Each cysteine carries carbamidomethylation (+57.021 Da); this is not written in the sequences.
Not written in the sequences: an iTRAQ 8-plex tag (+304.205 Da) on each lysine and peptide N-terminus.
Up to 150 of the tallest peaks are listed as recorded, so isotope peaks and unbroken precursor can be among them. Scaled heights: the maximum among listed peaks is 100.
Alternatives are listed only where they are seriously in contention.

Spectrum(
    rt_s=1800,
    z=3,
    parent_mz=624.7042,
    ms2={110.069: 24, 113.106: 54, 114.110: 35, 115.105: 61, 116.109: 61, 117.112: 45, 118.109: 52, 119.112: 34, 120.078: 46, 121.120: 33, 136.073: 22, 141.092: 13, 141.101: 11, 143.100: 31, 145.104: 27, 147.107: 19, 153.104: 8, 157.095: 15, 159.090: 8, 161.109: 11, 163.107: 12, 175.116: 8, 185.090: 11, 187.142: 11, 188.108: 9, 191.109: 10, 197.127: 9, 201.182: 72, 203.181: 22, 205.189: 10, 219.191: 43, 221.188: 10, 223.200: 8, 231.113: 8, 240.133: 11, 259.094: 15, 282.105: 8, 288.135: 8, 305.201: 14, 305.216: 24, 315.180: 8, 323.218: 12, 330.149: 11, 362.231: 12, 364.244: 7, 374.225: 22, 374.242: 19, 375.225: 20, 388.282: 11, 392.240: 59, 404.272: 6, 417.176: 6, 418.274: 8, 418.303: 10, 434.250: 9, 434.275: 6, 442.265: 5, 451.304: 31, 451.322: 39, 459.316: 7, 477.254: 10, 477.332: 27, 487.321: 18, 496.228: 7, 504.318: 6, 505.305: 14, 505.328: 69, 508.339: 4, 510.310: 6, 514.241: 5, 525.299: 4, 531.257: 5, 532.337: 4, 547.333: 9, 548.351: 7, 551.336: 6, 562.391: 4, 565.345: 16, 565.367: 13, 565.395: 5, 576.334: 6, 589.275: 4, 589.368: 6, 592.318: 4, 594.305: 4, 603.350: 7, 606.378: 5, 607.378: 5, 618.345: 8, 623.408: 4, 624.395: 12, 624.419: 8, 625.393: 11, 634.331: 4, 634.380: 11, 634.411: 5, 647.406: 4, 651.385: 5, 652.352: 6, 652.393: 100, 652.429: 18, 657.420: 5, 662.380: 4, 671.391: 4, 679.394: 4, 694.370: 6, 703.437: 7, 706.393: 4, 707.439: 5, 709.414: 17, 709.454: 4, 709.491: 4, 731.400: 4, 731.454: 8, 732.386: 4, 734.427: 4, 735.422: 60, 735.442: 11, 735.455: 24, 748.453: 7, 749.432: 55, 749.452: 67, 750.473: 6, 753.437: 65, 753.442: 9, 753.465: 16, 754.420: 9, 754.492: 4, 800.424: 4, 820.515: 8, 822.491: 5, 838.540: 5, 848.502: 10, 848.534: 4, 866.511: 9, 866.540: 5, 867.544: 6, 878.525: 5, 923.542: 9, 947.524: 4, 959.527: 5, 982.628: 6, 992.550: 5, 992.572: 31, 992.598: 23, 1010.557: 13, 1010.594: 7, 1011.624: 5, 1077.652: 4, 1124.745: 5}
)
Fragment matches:
451.322 → y1 +K
565.367 → y2 +N
749.452 → y4 +PS
392.240 → b1 +S
505.328 → b2 +L
652.393 → b3 +F
753.442 → b4 +T
866.540 → b5 +I
923.542 → b6 +G
1010.594 → b7 +S
551.336 → y8-18^2
487.321 → b2-18
634.380 → b3-18
735.442 → b4-18
848.502 → b5-18
992.572 → b7-18
364.244 → a1
477.332 → a2
113.106 → reporter ion
114.110 → reporter ion
115.105 → reporter ion
116.109 → reporter ion
117.112 → reporter ion
118.109 → reporter ion
119.112 → reporter ion
121.120 → reporter ion
Match: SLFTIGSLPSNK
Assignment confidence: 99%
Elemental formula: C71[13C]14H142N20[15N]2O24 | Intensity explained: 38% | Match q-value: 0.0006 | Protein match: Protein argonaute (Ahy_B04g068985, A0A444ZB98) | Measured neutral mass: 1871.091 Da | Order not fixed by the main ion series: P9-S10

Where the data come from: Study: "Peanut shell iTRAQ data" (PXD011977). The material is from Arachis hypogaea. Proteomic identification and quantitation of peanut shells under different treatment conditions. Samples were iTRAQ-labelled, pooled into two multiplexed sets, and each set was separated into high-pH reversed-phase fractions analysed by LC-MS/MS. Recorded for this sample: run type: fraction series; material: shell; extract: high-pH reversed-phase peptide fraction; itraq channels: mixed treatment conditions. Protease used: trypsin. The spectra were recorded on TripleTOF 5600.